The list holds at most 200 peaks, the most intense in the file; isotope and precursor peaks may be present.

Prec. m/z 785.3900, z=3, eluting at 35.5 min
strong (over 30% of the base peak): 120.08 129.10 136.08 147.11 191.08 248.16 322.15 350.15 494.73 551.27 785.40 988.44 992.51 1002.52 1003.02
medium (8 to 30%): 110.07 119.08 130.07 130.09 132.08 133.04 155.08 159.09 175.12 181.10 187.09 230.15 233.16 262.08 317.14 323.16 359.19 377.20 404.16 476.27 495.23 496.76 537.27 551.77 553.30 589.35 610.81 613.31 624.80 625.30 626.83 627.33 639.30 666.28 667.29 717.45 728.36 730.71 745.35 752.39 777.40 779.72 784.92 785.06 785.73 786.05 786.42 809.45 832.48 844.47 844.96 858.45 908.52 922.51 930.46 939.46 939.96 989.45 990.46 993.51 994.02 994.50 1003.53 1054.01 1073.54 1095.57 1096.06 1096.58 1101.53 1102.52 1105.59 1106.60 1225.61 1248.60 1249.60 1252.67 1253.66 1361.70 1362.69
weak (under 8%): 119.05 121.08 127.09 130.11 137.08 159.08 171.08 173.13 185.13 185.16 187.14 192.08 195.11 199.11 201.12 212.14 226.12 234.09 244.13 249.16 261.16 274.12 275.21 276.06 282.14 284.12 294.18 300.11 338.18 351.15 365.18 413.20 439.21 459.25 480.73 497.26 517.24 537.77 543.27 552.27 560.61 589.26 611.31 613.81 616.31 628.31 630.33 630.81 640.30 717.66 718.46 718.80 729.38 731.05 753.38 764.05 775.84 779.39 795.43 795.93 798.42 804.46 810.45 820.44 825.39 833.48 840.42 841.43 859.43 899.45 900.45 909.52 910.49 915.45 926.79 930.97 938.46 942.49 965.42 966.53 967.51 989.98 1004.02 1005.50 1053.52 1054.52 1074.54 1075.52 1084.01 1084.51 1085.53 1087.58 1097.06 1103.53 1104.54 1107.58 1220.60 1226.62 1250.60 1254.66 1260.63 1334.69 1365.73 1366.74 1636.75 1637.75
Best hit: YWC[Carbamidomethyl]RPPQIFLC[Carbamidomethyl]DKIVETK selected as M+1
Confidence in the match: 90%
Other possibilities: -
Share of listed intensity explained: 63% | Backbone bonds with an ion: 15 of 17 | Organism: Homo sapiens | Neutral mass: 2353.148 Da (M+1 peak) | Order not shown by the fragments: P5-Q7
Explained peaks: 120.08 -> imm. F; 121.08 -> imm. F isotope; 129.10 -> y1-18; 130.09 -> y1-17; 130.11 -> y1-18 isotope; 133.04 -> imm. C(cam); 136.08 -> imm. Y; 137.08 -> imm. Y isotope; 147.11 -> y1; 159.09 -> imm. W; 195.11 -> int(PP); 226.12 -> int(PQ); 230.15 -> y2-18; 233.16 -> int(IF-28); 244.13 -> int(DK); 248.16 -> y2; 249.16 -> y2 isotope; 261.16 -> int(IF); 274.12 -> int(LC[Carbamidomethyl]); 276.06 -> int(C[Carbamidomethyl]D); 317.14 -> int(C[Carbamidomethyl]R); 322.15 -> a2; 323.16 -> a2 isotope; 350.15 -> b2; 351.15 -> b2 isotope; 359.19 -> y3-18; 377.20 -> y3; 404.16 -> int(C[Carbamidomethyl]DK); 476.27 -> y4; 494.73 -> b7^2; 495.23 -> b7^2 isotope; 496.76 -> y8^2; 497.26 -> y8^2 isotope; 517.24 -> int(LC[Carbamidomethyl]DK); 551.27 -> b8^2; 551.77 -> b8^2 isotope; 552.27 -> b8^2 2nd isotope; 553.30 -> y9^2; 589.35 -> y5; 624.80 -> b9^2; 625.30 -> b9^2 isotope; 626.83 -> y10^2; 666.28 -> b4; 667.29 -> b4 isotope; 717.45 -> y6; 718.46 -> y6 isotope; 730.71 -> y17^3; 731.05 -> y17^3 isotope; 779.39 -> precursor-17^3; 785.06 -> precursor^3; 785.40 -> precursor^3 isotope; 832.48 -> y7; 833.48 -> y7 isotope; 844.47 -> y14^2; 922.51 -> y15^2; 930.46 -> b14-18^2; 939.46 -> b14^2; 939.96 -> b14^2 isotope; 988.44 -> b7; 992.51 -> y8; 993.51 -> y8 isotope; 1002.52 -> y16^2; 1003.02 -> y16^2 isotope; 1003.53 -> y16^2 2nd isotope; 1004.02 -> y16^2 3rd isotope; 1053.52 -> b16^2; 1054.01 -> b16^2 isotope; 1054.52 -> b16^2 2nd isotope; 1073.54 -> a8; 1074.54 -> a8 isotope; 1087.58 -> y9-18; 1095.57 -> y17^2; 1096.06 -> y17^2 isotope; 1101.53 -> b8; 1105.59 -> y9; 1106.60 -> y9 isotope; 1220.60 -> a9; 1248.60 -> b9; 1249.60 -> b9 isotope; 1250.60 -> b9 2nd isotope; 1252.67 -> y10; 1636.75 -> b12; 1637.75 -> b12 isotope

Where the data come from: Taxon: Homo sapiens. Sample details: material: urine; clinical group: healthy; extract: protein fraction (ultrafiltration retentate, digested); fraction: fraction 7-9; method: LC-MS/MS, Q Exactive. Fragmentation | HCD.